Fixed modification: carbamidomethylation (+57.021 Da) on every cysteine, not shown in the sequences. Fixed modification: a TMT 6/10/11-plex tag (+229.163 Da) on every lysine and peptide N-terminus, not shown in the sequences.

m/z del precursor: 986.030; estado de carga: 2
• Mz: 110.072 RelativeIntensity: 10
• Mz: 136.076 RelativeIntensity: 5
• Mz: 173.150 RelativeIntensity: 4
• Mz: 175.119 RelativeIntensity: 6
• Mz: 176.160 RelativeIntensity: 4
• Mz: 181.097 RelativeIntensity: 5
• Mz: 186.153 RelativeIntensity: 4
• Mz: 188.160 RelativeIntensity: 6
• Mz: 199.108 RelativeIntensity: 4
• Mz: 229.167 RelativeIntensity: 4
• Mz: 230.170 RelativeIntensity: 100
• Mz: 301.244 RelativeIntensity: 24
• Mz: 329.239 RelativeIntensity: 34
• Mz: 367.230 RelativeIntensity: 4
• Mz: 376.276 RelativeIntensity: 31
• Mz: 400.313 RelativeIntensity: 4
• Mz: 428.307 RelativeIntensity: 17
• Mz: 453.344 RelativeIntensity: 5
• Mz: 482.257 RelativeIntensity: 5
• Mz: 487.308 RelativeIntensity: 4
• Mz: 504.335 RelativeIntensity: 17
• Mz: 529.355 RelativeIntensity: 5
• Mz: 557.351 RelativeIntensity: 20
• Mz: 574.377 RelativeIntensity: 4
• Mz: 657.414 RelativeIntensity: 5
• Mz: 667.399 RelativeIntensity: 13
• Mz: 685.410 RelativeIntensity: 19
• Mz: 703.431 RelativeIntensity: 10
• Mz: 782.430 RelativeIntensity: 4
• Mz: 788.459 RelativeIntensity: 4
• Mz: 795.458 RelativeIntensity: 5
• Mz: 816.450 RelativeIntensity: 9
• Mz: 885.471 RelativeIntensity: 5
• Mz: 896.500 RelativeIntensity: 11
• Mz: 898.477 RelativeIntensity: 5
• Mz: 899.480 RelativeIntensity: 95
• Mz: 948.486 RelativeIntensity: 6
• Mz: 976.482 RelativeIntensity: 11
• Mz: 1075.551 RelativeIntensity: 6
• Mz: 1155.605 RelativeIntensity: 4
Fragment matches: y1 at 376.276 | y2 at 504.335 | y3 at 667.399 | y4 at 795.458 | y5 at 896.500 | y7 at 1155.605 | b1 at 329.239 | b2 at 428.307 | b3 at 557.351 | b4 at 685.410 | b5 at 816.450 | b6 at 976.482 | b7 at 1075.551 | y2-NH3 at 487.308 | a1 at 301.244 | a2 at 400.313 | a3 at 529.355 | a4 at 657.414 | a5 at 788.459 | a6 at 948.486 | Y immonium at 136.076 | tag ion at 230.170
Plausible peptides: {"VVEQMCVTQYQK": "very high"}
Mods: only the fixed ones | Chemical formula: C80[13C]8H145N19[15N]2O25S2 | Share of listed intensity explained: 66% | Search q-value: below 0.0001 | Observed mass: 1970.045 Da | Stretches of unproven order: none

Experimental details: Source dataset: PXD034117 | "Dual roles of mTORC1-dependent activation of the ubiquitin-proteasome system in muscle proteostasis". In terms of species, the sample is from Mus musculus. Proteomics of mouse muscle with chronic mTORC1 stimulation through muscle-specific Tsc1 deletion, with or without PKB/Akt stimulation, compared with controls. The study tests how mTORC1 drives ubiquitin-proteasome system stimulation and muscle atrophy. Sample details: material: skeletal muscle. Enzyme used for proteolysis: trypsin. Acquisition was done on Q Exactive HF.